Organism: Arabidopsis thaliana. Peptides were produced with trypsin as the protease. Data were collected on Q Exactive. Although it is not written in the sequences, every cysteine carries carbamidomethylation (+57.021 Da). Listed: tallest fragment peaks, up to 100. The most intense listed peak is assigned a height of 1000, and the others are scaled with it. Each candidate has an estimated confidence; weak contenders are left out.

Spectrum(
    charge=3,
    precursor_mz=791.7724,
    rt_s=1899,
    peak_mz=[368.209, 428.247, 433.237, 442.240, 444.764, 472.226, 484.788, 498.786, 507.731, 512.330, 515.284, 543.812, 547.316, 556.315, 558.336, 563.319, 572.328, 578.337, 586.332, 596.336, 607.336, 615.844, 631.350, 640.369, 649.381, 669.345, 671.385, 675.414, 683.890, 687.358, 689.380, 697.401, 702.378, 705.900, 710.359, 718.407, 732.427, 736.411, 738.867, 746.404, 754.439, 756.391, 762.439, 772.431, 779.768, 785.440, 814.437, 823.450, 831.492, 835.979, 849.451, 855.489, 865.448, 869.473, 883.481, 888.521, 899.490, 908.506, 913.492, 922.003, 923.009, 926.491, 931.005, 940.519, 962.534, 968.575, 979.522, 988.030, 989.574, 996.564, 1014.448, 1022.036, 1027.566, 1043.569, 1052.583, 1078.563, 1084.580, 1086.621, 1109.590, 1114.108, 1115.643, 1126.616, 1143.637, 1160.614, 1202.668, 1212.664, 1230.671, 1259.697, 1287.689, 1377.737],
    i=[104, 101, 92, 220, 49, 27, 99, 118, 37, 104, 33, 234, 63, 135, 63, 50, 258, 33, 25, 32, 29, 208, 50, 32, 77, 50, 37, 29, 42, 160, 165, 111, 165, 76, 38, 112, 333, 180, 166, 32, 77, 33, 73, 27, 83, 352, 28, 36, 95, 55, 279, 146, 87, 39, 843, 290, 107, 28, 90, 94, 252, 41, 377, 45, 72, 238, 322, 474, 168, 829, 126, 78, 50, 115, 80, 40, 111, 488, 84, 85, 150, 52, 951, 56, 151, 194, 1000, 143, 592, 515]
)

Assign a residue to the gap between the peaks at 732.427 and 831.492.
Observed difference: 99.065. Matching residue: valine (V). Residue mass: 99.068.

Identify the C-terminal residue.
Lysine, written K.

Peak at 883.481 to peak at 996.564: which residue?
The residue matching the gap of 113.083 is leucine or isoleucine (L/I), residue mass 113.084.

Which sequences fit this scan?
{"PNRPIASFIFSGPTGVGKSELAK": "very strong"}

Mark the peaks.
368.209: b(3); 433.237: b(8)-H2O^2; 442.240: b(8)^2; 444.764: y(9)^2; 498.786: b(9)^2; 543.812: y(11)^2; 547.316: y(5); 563.319: b(10)-H2O^2; 572.328: b(10)^2; 578.337: b(5); 607.336: y(13)-NH3^2; 615.844: b(11)^2; 649.381: b(6); 675.414: y(6); 689.380: y(14)^2; 718.407: b(7)-H2O; 732.427: y(7); 736.411: b(7); 831.492: y(8); 855.489: a(8); 883.481: b(8); 888.521: y(9); 968.575: a(9); 979.522: b(9)-NH3; 989.574: y(10); 996.564: b(9); 1022.036: b(20)^2; 1078.563: b(21)^2; 1086.621: y(11); 1114.108: b(22)^2; 1115.643: a(10); 1126.616: b(10)-NH3; 1143.637: b(10); 1202.668: a(11); 1212.664: b(11)-H2O; 1230.671: b(11); 1259.697: a(12); 1287.689: b(12); 1377.737: y(14)

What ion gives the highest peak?
m/z 1230.671 = b(11); the first 11 residues (PNRPIASFIFS), charge 1+.